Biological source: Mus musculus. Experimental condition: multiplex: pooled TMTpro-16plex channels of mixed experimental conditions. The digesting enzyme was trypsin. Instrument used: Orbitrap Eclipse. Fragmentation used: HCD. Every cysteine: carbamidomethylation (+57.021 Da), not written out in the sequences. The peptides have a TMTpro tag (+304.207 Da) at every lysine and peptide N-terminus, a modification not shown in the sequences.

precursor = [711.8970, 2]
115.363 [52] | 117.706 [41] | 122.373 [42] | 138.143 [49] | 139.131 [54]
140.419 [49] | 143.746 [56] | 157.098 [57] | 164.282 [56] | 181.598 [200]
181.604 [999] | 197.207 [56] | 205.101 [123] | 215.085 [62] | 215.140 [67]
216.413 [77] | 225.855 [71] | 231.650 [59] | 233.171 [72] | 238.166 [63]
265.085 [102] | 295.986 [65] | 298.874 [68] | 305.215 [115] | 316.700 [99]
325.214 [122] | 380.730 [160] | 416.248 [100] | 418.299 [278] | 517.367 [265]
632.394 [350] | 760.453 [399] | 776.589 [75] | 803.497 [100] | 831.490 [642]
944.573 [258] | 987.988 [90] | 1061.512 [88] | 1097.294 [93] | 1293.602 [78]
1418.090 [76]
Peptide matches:
1. LVDQALLTMD (confidence 99%)
Theoretical neutral mass: 1421.7761 Da
Error: +2.4 ppm
Bonds covered: 7 of 9
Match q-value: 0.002
Measured neutral mass: 1421.779 Da
Peptide ends: one end was not made by the enzyme
Residues the ladder does not order: L7-T8, M9-D10
Peaks accounted for:
| m/z | ion |
|---|---|
| 265.085 | y2 |
| 418.299 | b1 |
| 517.367 | b2 |
| 632.394 | b3 |
| 760.453 | b4 |
| 831.490 | b5 |
| 944.573 | b6 |
| 803.497 | a5 |
| 305.215 | intact tag |